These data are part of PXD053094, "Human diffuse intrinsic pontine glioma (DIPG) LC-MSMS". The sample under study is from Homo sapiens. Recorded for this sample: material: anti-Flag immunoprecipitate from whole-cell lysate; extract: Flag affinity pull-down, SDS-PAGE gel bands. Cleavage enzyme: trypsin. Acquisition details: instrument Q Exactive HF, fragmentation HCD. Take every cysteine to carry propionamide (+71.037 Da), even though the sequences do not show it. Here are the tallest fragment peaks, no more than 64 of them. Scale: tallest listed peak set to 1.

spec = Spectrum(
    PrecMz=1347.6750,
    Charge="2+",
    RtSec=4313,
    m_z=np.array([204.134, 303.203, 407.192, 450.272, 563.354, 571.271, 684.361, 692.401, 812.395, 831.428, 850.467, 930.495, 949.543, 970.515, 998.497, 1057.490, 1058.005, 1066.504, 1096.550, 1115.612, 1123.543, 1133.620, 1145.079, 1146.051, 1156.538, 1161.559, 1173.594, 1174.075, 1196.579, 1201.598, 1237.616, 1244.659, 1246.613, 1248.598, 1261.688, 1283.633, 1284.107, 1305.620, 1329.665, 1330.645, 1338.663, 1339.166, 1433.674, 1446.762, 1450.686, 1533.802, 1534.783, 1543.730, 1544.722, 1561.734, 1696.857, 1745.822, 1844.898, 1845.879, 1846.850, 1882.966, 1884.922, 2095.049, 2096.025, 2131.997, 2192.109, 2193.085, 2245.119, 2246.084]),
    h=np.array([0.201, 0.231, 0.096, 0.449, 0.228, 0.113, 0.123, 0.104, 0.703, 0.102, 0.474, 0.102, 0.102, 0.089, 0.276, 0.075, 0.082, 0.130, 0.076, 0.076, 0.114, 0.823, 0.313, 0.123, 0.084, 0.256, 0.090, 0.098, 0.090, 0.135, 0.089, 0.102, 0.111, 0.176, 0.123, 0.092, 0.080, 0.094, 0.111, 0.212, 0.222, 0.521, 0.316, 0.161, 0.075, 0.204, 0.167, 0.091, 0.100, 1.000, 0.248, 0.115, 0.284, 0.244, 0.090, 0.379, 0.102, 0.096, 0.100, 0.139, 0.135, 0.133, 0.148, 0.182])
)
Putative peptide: KYGGPPPDSVYSGQQPSVGTEIFVGK
Confidence: confident
Could also be: none in contention
PTMs: none; Theoretical neutral mass: 2693.3337 Da; Share of listed intensity explained: 79%; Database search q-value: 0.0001; Species: Homo sapiens; Precursor neutral mass: 2693.335 Da; Residues whose order the peaks leave open: Y2-G3, P7-D8, S9-V10, P16-S17, G19-T20, G25-K26
Explained peaks: {"b15": 1561.734, "y11": 1133.620, "b8": 812.395, "prec-NH3++": 1339.166, "y8": 850.467, "y4": 450.272, "y18": 1882.966, "b14": 1433.674, "y22++": 1145.079, "b18": 1844.898, "b10": 998.497, "b11": 1161.559, "y16": 1696.857, "y3": 303.203, "y5": 563.354, "prec-H2O++": 1338.663, "y15": 1533.802, "y2": 204.134, "b12": 1248.598, "y14": 1446.762, "b22": 2245.119, "b21": 2131.997, "y21": 2192.109, "b21++": 1066.504, "y12": 1261.688, "b17": 1745.822, "internal-PSVGTE": 571.271, "y6": 692.401, "y12-NH3": 1244.659, "y9": 949.543, "b15-NH3": 1544.722, "y20": 2095.049, "internal-PPPD": 407.192, "b13": 1305.620, "y25++": 1283.633, "b15-H2O": 1543.730, "y23++": 1173.594, "b23++": 1196.579, "b24-NH3++": 1237.616, "b21-NH3++": 1058.005, "y21++": 1096.550, "y11-H2O": 1115.612, "b21-H2O++": 1057.490}